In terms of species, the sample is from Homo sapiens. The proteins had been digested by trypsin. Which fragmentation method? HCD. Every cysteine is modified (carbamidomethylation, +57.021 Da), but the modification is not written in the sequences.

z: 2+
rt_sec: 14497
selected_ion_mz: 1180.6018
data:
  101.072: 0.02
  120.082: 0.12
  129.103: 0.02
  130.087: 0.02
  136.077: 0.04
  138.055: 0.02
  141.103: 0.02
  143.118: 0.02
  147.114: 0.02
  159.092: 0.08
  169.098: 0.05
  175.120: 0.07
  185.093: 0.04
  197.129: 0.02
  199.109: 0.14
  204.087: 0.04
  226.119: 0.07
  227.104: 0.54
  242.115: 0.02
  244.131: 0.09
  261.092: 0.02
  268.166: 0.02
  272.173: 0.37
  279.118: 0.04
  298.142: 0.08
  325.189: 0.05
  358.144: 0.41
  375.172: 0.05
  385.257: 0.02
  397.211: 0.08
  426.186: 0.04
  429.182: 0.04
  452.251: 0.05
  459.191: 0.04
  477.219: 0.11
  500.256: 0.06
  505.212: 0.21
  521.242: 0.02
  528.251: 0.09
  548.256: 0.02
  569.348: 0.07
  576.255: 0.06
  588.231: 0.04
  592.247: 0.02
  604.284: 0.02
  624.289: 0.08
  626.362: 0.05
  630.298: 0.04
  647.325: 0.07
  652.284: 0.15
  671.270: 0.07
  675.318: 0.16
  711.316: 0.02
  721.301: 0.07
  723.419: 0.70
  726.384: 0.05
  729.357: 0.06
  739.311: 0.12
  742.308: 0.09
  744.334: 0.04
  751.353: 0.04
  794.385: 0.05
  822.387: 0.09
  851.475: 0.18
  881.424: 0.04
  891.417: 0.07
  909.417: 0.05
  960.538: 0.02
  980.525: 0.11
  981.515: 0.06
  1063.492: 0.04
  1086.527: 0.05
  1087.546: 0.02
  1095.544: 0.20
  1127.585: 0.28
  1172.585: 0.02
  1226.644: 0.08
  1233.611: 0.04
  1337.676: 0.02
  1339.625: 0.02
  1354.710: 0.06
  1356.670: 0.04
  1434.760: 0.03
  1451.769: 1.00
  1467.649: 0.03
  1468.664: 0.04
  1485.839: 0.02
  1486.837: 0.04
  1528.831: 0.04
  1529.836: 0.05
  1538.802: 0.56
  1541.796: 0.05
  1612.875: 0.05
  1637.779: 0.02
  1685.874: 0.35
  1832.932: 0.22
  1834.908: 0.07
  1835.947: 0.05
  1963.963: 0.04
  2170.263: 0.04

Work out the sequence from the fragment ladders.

The neutral mass of the precursor (m/z 1180.6018, 2+) is 2359.189 Da.

y series (read from the C-terminus; start 19.018, water plus a proton):
y1 175.120: +156.102 = R
y2 272.173: +97.053 = P
y3 385.257: +113.084 = L/I
y5 569.348: +184.091 = a mass that would fit P + S
y6 626.362: +57.014 = G
y7 723.419: +97.057 = P
y8 851.475: +128.056 = Q
y9 980.525: +129.050 = E
y10 1127.585: +147.060 = F
y11 1226.644: +99.059 = V
y12 1354.710: +128.066 = Q
y13 1451.769: +97.059 = P
y14 1538.802: +87.033 = S
y15 1685.874: +147.072 = F
y16 1832.932: +147.058 = F
y17 1963.963: +131.031 = M
Subtract the last y ion from the whole peptide (MH+): 396.23 = a gap (residues unknown)

b series, read from the N-terminus, beginning at a proton (1.007):
b? 268.166: +267.159 = a gap (residues unknown)
b? 397.211: +129.045 = E
b? 528.251: +131.040 = M
b? 675.318: +147.067 = F
b? 822.387: +147.069 = F
b? 909.417: +87.030 = S
b? 1233.611: +324.194 = a gap (residues unknown)
b? 1637.779: +404.168 = a gap (residues unknown)

What the steps support is [267.159 Da]EMFFSPQVFEQPG[184.091 Da]LPR; they leave the rest open. I and L are not distinguished.

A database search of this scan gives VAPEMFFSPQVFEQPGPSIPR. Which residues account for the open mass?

VAP accounts for the 267.159 gap (calc. 267.158).
PS accounts for the 184.091 gap (calc. 184.085).
The peptide's calculated mass is 2359.167 Da.

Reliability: confident
Identified fragments:
101.07,imm. Q
120.08,imm. F
141.10,int AP-28
143.12,a2
169.10,int AP
175.12,y1
185.09,int SP
199.11,int PE-28
226.12,int PQ
227.10,int PE
242.12,int GPS
261.09,int EM
268.17,b3
272.17,y2
279.12,int MF
298.14,int APE
325.19,int PQV
358.14,int PEM
385.26,y3
397.21,b4
426.19,int MFF
429.18,int APEM
452.25,int PGPSI
500.26,a5
505.21,int PEMF
528.25,b5
569.35,y5
626.36,y6
647.33,a6
652.28,int PEMFF
675.32,b6
723.42,y7
726.38,y13(2+)
729.36,int PQVFEQ
739.31,int PEMFFS
822.39,b7
851.48,y8
881.42,a8
891.42,b8-18
909.42,b8
980.53,y9
1086.53,y19-18(2+)
1095.54,y19(2+)
1127.59,y10
1226.64,y11
1233.61,b11
1337.68,y12-17
1354.71,y12
1434.76,y13-17
1451.77,y13
1538.80,y14
1637.78,b14
1685.87,y15
1832.93,y16
1963.96,y17